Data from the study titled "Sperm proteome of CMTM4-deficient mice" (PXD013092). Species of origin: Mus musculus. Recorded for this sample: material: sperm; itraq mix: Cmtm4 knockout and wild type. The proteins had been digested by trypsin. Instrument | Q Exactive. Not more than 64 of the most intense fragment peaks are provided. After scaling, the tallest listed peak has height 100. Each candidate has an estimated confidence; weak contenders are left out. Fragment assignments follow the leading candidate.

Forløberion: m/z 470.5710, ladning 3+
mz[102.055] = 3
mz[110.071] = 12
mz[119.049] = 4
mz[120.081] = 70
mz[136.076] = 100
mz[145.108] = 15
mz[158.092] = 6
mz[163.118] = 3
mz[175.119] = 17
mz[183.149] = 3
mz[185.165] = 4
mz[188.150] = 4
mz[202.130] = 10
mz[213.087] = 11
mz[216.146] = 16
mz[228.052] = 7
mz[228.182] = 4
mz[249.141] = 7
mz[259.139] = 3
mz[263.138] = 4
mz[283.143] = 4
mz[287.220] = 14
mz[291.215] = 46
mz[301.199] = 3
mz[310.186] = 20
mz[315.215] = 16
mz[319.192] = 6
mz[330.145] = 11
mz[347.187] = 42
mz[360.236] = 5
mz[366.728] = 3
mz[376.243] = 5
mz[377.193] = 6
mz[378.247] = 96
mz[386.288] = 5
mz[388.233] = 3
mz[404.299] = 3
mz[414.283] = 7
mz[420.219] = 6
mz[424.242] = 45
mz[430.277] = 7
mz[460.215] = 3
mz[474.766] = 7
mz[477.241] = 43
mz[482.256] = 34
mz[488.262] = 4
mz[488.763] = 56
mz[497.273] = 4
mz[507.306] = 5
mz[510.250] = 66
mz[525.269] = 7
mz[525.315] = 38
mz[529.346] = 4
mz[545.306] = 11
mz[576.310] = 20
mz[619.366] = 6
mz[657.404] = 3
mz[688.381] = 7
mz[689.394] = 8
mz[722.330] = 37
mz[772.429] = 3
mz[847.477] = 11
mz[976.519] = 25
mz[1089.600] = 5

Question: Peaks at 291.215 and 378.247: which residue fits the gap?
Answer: Between the peaks lies a gap of 87.032, matching serine (S), for which the residue mass is 87.032.

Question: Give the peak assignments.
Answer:
imm Y: 136.076
y2+: 378.247
imm F: 120.081
b3+: 510.250
y1+: 291.215
b2+: 347.187
y3+: 525.315
b5+: 722.330
a3+: 482.256
b1+: 216.146
tag ion: 145.108
internal PD: 213.087
y4+: 688.381
a2+: 319.192
y2-H2O+: 360.236
y3-H2O+: 507.306
a1+: 188.150

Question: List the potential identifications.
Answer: [iTRAQ4plex]-AMYPDYFSK[iTRAQ4plex] (99%)

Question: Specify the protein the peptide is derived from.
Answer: NADH dehydrogenase [ubiquinone] 1 beta subcomplex subunit 9 (Ndufb9, Q9CQJ8), residues 113 to 121.

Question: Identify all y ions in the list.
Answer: y1, y2, y3 and y4.

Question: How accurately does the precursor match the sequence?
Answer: The calculated value is m/z 470.5720, and the resulting error is -2.0 ppm.

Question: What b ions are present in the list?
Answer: b1, b2, b3 and b5.